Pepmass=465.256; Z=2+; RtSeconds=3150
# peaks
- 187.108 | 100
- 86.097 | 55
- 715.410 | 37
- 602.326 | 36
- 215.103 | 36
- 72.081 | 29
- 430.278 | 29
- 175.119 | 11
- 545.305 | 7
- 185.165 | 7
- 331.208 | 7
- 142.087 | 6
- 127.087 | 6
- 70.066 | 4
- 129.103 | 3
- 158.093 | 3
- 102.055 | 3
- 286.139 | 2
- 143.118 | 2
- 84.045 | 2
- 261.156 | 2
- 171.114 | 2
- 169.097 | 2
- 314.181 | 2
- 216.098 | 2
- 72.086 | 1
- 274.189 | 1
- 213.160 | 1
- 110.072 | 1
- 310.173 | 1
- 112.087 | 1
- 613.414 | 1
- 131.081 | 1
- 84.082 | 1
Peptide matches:
1. DVLGDVGVR [99%]
Mods: none; Calculated monoisotopic mass: 928.4978 Da; Backbone bonds with an ion: 7 of 8; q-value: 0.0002; Protein: GTPase HflX (hflX, A0AAD3X4J4); Position in protein: 385-393; Neutral mass: 928.497 Da
Interpreted peaks: {"72.081": "Imm-V", "86.097": "Imm-L/I", "112.087": "Imm-R-17", "143.118": "LG-28 internal", "158.093": "y1-17", "171.114": "LG internal", "175.119": "y1", "185.165": "VL-28 internal", "187.108": "a2", "213.160": "VL internal", "215.103": "b2", "274.189": "y2", "286.139": "LGD internal", "310.173": "b3-18", "314.181": "y3-17", "331.208": "y3", "430.278": "y4", "545.305": "y5", "602.326": "y6", "715.410": "y7"}

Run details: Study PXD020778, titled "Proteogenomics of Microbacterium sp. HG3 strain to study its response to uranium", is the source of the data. organism=Microbacterium sp. Sample conditions: strain: HG3. The digestion used trypsin. The instrument used was Q Exactive HF.